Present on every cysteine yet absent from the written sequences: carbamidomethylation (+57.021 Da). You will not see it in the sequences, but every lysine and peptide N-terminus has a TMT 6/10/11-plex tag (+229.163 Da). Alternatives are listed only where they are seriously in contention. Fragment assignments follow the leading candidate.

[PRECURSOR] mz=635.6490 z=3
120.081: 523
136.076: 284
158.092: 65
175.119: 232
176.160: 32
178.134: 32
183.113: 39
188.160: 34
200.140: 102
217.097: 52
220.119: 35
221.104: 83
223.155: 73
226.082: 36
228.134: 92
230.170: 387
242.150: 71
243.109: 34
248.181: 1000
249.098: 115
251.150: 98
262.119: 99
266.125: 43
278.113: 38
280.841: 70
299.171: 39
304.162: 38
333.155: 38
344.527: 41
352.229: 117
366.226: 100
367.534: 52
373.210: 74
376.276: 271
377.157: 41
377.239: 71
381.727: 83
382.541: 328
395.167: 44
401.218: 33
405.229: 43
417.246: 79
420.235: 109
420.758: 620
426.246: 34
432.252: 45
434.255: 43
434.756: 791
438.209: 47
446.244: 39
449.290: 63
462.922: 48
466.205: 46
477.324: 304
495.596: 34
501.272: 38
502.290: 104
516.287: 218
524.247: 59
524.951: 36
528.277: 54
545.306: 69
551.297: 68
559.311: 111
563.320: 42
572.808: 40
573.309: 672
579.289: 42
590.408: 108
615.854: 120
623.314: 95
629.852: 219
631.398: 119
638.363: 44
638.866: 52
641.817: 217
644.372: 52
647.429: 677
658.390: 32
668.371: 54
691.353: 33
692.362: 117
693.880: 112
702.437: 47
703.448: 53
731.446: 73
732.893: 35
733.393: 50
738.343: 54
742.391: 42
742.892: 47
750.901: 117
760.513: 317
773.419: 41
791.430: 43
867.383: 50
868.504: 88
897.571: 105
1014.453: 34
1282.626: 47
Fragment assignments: immonium F 120.08 | y1-NH3 158.09 | y1 175.12 | intact tag 230.17 | b5++ 446.24 | y4 524.25 | y5 623.31 | b8++ 641.82 | b3-NH3 644.37 | b9++ 691.35 | y6 738.34 | b4-NH3 773.42 | y7 867.38 | y8 1014.45 | b8 1282.63
Match: RFQETFEDVFSDR
Posterior probability: 90%
Matched intensity: 16% | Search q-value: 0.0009 | Protein: Tartrate-resistant acid phosphatase type 5 (ACP5, P13686) | Protein positions: 85-97 | Neutral mass: 1903.925 Da

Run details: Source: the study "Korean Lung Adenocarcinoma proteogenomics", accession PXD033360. In terms of species, the sample is from Homo sapiens. Sample conditions: material: lung tissue; clinical group: never-smoker lung adenocarcinoma without EGFR or ALK alteration; extract: tryptic peptides, high-pH reversed-phase fraction, global proteome; fraction: 9. The digestion used trypsin. MS instrument: Q Exactive | fragmentation: HCD.